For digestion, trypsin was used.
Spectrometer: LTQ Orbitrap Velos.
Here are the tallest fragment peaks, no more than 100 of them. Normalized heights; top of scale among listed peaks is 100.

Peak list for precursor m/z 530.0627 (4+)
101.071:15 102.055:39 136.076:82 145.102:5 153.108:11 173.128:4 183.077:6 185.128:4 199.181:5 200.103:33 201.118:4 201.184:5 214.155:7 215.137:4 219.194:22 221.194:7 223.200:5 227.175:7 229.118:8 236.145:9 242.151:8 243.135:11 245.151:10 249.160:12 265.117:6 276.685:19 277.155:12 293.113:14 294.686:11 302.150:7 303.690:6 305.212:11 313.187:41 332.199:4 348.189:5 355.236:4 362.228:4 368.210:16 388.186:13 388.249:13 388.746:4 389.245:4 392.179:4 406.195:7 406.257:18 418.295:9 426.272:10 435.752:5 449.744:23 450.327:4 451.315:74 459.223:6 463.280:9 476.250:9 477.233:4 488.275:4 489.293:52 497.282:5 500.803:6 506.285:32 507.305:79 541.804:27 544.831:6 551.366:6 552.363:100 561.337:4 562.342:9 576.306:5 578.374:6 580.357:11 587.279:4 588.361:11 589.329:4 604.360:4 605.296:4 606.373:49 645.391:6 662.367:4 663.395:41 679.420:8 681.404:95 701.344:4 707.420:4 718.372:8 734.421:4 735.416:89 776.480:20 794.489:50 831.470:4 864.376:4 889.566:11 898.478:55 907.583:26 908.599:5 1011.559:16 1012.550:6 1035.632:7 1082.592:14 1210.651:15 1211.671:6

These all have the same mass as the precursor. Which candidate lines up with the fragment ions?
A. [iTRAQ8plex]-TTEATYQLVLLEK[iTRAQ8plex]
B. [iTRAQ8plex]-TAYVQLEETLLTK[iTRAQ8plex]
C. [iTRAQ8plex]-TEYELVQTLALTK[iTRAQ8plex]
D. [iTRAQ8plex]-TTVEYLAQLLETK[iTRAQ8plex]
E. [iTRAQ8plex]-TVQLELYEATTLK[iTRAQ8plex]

D, namely [iTRAQ8plex]-TTVEYLAQLLETK[iTRAQ8plex]. Matched fragment ions of the b and y series: 4 for A, 4 for B, 4 for C, 14 for D and 2 for E.

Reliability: near certain, 99%
Peak annotations:
451.315  y(1)
552.363  y(2)
276.685  y(2)^2
681.404  y(3)
794.489  y(4)
1035.632  y(6)
406.257  b(1)
507.305  b(2)
606.373  b(3)
735.416  b(4)
898.478  b(5)
1011.559  b(6)
1082.592  b(7)
1210.651  b(8)
663.395  y(3)-18
332.199  y(3)-18^2
776.480  y(4)-18
388.746  y(4)-18^2
889.566  y(5)-18
544.831  y(7)-18^2
489.293  b(2)-18
588.361  b(3)-18
578.374  a(3)
707.420  a(4)
185.128  int(LA)
199.181  int(LL-28)
200.103  int(AQ)
214.155  int(QL-28)
215.137  int(LE-28)
227.175  int(LL)
229.118  int(VE)
242.151  int(QL)
243.135  int(LE)
249.160  int(YL-28)
265.117  int(EY-28)
277.155  int(YL)
293.113  int(EY)
313.187  int(LAQ)
348.189  int(YLA)
388.186  int(EYL-18)
392.179  int(VEY)
406.195  int(EYL)
426.272  int(LAQL)
476.250  int(YLAQ)
477.233  int(EYLA)
101.071  Imm-Q
102.055  Imm-E
136.076  Imm-Y
305.212  tag ion